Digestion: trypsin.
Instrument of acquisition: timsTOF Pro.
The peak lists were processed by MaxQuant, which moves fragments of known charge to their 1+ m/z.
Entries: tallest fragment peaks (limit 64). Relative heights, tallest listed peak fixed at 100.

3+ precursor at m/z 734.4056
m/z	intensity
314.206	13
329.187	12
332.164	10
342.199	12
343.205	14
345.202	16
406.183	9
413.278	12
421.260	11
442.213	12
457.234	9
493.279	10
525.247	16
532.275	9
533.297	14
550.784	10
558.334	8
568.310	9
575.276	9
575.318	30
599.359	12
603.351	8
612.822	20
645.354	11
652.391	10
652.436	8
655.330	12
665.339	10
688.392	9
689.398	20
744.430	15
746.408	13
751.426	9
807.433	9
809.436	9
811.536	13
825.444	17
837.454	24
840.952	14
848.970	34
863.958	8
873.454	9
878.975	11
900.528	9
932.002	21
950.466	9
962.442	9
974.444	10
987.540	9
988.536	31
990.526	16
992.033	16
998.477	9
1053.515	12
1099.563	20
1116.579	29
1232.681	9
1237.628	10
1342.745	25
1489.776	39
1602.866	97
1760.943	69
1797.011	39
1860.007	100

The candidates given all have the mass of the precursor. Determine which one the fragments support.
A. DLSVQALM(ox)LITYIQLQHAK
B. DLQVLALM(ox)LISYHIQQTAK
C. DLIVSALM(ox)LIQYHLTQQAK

C; DLIVSALM(ox)LIQYHLTQQAK. b and y ions matched in the spectrum: 0 for A, 4 for B and 12 for C.

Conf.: almost certain
Annotation:
mz,ion
1860.007,y16
1602.866,y13
1760.943,y15
1489.776,y12
988.536,y8
575.318,y5
1116.579,y9
1342.745,y11
837.454,y14 2+
1099.563,y9-NH3
825.444,y7
314.206,a3
342.199,b3
413.278,LIVS internal
329.187,y3-NH3
332.164,ALM(ox) internal
688.392,y6
457.234,y4-NH3
807.433,y7-H2O